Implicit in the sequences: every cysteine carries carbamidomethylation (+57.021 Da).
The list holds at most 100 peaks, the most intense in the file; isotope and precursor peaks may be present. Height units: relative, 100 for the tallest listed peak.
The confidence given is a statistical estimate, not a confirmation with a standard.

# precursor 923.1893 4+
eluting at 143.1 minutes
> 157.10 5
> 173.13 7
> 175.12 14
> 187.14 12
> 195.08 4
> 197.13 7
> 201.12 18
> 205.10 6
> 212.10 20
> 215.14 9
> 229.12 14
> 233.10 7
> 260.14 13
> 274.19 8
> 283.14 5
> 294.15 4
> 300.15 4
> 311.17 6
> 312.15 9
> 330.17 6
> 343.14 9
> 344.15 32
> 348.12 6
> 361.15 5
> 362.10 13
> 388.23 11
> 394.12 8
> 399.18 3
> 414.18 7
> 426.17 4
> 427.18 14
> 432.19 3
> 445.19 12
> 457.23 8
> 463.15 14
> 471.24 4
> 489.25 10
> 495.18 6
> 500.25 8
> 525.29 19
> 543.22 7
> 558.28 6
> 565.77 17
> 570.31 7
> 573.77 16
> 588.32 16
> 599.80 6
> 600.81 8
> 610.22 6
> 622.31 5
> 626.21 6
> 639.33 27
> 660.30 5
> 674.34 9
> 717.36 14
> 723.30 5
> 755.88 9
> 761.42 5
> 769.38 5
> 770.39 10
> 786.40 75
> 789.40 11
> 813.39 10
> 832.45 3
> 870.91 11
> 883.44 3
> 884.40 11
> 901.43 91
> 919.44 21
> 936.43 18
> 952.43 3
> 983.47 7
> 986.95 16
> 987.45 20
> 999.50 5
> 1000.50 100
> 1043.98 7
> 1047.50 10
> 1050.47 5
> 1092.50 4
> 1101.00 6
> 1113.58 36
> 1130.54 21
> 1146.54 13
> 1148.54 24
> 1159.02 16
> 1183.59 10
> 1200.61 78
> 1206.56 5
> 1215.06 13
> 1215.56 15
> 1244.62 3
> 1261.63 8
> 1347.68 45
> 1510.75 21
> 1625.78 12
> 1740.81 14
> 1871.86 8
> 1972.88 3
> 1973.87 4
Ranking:
1. MKQTVEAMQTILDDLTMDDYFSIVDFNHNVR: 99%
Formula: C160H249N41O53S3
Monoisotopic mass: 3688.7212 Da
Precursor mass error: +1.9 ppm
Explained intensity: 83%
Matched peaks: 173.13 internal TV-CO; 175.12 y(1); 187.14 internal TI-CO; 197.13 internal TI-H2O; 201.12 internal TV; 205.10 internal TM-CO; 215.14 internal TI; 229.12 internal VE; 233.10 internal TM; 260.14 b(2); 274.19 y(2); 300.15 internal VEA; 343.14 internal MQT-H2O; 344.15 internal LDD; 348.12 internal TMD; 361.15 internal MQT; 362.10 internal MDD; 388.23 y(3); 394.12 internal DDY; 426.17 internal DYF; 432.19 internal AMQT; 445.19 internal DDLT; 457.23 internal ILDD; 463.15 internal TMDD; 471.24 b(4)-H2O; 489.25 b(4); 525.29 y(4); 565.77 b(10)-H2O²⁺; 570.31 b(5)-H2O; 588.32 b(5); 600.81 y(10)²⁺; 622.31 y(5)-NH3; 639.33 y(5); 674.34 y(11)²⁺; 717.36 b(6); 755.88 y(12)²⁺; 769.38 y(6)-NH3; 770.39 b(7)-H2O; 786.40 y(6); 813.39 y(13)²⁺; 870.91 y(14)²⁺; 884.40 y(7)-NH3; 901.43 y(7); 919.44 b(8); 936.43 y(15)²⁺; 983.47 y(8)-NH3; 986.95 y(16)²⁺; 987.45 y(16)²⁺ isotope; 1000.50 y(8); 1047.50 b(9); 1092.50 y(18)-NH3²⁺; 1101.00 y(18)²⁺; 1113.58 y(9); 1130.54 b(10)-H2O; 1148.54 b(10); 1183.59 y(10)-NH3; 1200.61 y(10); 1206.56 y(20)-NH3²⁺; 1215.06 y(20)²⁺; 1215.56 y(20)²⁺ isotope; 1261.63 b(11); 1347.68 y(11); 1510.75 y(12); 1625.78 y(13); 1740.81 y(14); 1871.86 y(15); 1972.88 y(16); 1973.87 y(16) isotope

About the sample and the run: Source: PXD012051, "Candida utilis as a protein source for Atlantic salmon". The biological source of the sample is Salmo salar. Experimental condition: material: blood plasma. Protease used: trypsin. What were the spectra measured on? Q Exactive.